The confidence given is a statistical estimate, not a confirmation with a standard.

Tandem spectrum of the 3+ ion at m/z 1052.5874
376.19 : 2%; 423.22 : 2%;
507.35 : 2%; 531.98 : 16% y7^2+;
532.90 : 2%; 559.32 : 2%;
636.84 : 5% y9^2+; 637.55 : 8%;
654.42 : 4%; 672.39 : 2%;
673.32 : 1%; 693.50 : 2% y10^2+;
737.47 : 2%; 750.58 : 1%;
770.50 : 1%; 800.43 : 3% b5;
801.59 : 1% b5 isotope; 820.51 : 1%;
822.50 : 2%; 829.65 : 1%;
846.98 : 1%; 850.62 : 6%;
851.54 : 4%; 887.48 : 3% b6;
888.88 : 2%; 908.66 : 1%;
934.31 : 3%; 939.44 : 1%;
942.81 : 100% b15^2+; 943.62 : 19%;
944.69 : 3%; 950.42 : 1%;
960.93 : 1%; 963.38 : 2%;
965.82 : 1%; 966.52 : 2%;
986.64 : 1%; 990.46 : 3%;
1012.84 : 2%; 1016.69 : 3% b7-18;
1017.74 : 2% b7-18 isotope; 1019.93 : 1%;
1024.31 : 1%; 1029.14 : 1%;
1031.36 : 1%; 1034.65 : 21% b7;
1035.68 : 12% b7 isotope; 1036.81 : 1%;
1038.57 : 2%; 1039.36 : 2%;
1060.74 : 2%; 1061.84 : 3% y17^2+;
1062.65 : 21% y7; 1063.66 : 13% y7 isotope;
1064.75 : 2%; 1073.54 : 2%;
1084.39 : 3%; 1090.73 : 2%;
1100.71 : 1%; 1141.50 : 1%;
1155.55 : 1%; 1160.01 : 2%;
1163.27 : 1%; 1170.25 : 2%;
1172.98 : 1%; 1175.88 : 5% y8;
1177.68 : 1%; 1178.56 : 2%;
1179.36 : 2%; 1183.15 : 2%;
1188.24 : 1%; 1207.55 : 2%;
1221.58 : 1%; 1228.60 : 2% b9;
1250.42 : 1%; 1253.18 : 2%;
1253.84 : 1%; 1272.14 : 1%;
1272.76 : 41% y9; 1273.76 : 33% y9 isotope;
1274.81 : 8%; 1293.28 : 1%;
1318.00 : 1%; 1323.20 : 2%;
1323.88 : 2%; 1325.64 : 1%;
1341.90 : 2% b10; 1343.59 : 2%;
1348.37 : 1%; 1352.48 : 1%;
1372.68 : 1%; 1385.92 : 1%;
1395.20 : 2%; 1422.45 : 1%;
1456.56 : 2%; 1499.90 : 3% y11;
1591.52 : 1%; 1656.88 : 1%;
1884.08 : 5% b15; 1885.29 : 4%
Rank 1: [TMT6plex]-SEIIQSFPPLDSLNLPLPPVDFMK[TMT6plex] (firm, 99%)
Explained intensity: 64% | Protein: Protein EVI2B (EVI2B, P34910) | Residues: 389-412 | Taxon: Homo sapiens | Order not fixed by the main ion series: S1-Q5, D11-L13, P18-K24

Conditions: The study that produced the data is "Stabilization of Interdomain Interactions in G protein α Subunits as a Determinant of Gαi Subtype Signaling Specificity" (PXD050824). The biological source of the sample is Homo sapiens. The peptides come from proteins digested with trypsin. Tandem mass spectra were obtained on Orbitrap Fusion by means of CID fragmentation. Low-resolution MS/MS; allow 0.5 m/z on fragment masses.